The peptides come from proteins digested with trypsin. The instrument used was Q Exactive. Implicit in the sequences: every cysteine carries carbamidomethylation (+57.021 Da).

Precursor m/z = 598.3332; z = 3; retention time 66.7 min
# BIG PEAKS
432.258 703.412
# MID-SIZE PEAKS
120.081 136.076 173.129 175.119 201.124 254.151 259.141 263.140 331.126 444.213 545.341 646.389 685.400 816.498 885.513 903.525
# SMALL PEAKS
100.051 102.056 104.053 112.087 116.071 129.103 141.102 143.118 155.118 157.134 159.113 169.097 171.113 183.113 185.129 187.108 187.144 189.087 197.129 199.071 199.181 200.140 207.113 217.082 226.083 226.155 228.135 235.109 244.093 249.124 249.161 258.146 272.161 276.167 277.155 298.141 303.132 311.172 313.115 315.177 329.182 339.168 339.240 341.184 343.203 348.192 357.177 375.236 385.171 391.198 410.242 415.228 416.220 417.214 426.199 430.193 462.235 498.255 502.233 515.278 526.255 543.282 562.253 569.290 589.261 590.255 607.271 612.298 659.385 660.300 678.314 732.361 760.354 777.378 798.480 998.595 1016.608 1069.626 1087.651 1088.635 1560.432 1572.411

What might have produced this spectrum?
{"VSENLYALSLGTIGVTR": "almost certain"}

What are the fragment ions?
703.412 y7, 432.258 y4, 136.076 Imm-Y, 903.525 y9, 545.341 y5, 175.119 y1, 685.400 y7-H2O, 173.129 int(LS-CO), 646.389 y6, 885.513 y9-H2O, 331.126 int(SEN), 259.141 y2-NH3, 444.213 int(SENL), 816.498 y8, 254.151 int(ALS-H2O), 201.124 int(LS), 998.595 y10-H2O, 217.082 int(SE), 159.113 a2, 543.282 b5, 375.236 y3, 798.480 y8-H2O, 200.140 int(NL-CO), 244.093 int(EN), 1069.626 y11-H2O, 228.135 int(NL), 276.167 y2, 187.108 b2, 235.109 int(YA), 329.182 int(GTIG), 102.056 Imm-E, 391.198 int(NLY), 207.113 int(YA-CO), 183.113 int(LS-H2O), 258.146 int(SLG), 415.228 y4-NH3, 171.113 int(LG), 1016.608 y10, 272.161 int(ALS), 189.087 int(SE-CO), 169.097 b2-H2O, 348.192 int(LYA), 430.193 b4, 313.115 int(SEN-H2O), 226.083 int(EN-H2O), 777.378 b7, 298.141 b3-H2O, 760.354 b7-NH3, 157.134 int(AL-CO), 112.087 Imm-R-NH3, 357.177 int(ENL), 462.235 int(NLYA), 277.155 int(LY), 185.129 int(AL), 249.161 int(LY-CO), 199.071 int(SE-H2O), 339.168 int(ENL-H2O), 143.118 int(LG-CO), 526.255 b5-NH3, 1087.651 y11, 343.203 y7-H2O^2+

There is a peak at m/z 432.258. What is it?
The peak at m/z 432.258 is assigned to y4, which represents the last 4 residues (GVTR), charge 1+.

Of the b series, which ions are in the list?
b2, b4, b5 and b7.

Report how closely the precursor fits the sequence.
Using the theoretical m/z of 598.3316, one obtains an error of +2.6 ppm.

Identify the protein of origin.
META domain-containing protein (FUT82_14240, A0A0B7GWS9, Treponema phagedenis), residues 98 to 114.